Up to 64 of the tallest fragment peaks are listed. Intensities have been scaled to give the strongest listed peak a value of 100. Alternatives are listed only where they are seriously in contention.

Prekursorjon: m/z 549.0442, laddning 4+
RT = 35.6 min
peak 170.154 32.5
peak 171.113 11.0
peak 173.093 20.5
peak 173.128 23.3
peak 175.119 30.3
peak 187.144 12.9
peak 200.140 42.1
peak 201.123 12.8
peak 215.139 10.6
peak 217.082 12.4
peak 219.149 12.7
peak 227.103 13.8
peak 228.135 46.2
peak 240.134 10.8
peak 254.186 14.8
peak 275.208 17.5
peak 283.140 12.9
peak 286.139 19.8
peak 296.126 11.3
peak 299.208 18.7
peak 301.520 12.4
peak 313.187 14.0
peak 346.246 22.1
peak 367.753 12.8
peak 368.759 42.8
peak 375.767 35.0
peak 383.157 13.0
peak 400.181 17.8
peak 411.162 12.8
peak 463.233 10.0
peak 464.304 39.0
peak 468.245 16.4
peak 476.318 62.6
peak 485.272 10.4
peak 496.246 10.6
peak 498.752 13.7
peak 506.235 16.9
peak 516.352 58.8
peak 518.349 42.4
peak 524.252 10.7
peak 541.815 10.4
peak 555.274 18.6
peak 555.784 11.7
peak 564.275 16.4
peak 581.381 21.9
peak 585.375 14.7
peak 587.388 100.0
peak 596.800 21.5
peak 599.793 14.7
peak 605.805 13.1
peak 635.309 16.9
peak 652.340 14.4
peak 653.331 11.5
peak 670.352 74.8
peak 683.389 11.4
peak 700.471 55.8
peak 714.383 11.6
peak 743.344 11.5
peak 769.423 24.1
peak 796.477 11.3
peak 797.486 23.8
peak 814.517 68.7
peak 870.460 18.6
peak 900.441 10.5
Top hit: LK[Carbamidomethyl]AEVSHTADTITVDGHTIK - 25%; or [Carbamidomethyl]-LKAEVSHTADTITVDGHTIK - 10%; or anything else - 65%
Too few site-determining ions to place the modification firmly.
Peaks accounted for for the first candidate: 670.352: y6, 769.423: y7, 596.800: b11-H2O(2+), 299.208: b2, 555.274: b10(2+), 870.460: y8, 652.340: y6-H2O, 605.805: b11(2+), 653.331: y6-NH3

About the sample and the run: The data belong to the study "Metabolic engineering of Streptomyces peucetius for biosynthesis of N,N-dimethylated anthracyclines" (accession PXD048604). Organism(s): Streptomyces peucetius subsp. caesius. The peptides come from proteins digested with trypsin. The spectra come from Q Exactive HF, and fragmentation was by HCD.